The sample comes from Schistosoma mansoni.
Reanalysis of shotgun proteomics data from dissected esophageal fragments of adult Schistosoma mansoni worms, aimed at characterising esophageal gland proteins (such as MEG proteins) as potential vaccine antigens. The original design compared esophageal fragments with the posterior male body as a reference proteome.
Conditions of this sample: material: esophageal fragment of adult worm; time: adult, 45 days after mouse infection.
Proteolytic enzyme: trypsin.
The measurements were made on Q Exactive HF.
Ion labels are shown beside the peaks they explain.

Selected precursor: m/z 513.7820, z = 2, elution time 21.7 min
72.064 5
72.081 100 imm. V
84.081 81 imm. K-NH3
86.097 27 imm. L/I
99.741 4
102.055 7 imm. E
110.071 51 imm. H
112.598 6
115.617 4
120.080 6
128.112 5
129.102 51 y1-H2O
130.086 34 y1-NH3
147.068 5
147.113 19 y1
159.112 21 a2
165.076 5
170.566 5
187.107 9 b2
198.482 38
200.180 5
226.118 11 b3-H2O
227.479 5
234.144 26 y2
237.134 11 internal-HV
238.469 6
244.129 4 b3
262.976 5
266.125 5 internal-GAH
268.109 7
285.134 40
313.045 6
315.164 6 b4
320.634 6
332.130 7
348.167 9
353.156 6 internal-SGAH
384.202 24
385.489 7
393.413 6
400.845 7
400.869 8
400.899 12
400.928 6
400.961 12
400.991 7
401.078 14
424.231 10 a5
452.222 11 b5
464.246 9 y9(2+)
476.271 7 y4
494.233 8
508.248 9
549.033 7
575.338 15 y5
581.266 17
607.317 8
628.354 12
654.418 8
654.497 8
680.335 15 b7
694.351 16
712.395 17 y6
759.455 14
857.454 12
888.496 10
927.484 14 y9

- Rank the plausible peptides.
  1. VSGAHVEISK - 0.99

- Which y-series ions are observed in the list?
  y1, y2, y4, y5, y6 and y9.

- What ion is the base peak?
  The annotation at m/z 72.081 is imm. V, which stands for the immonium ion of valine.

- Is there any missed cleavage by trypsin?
  None.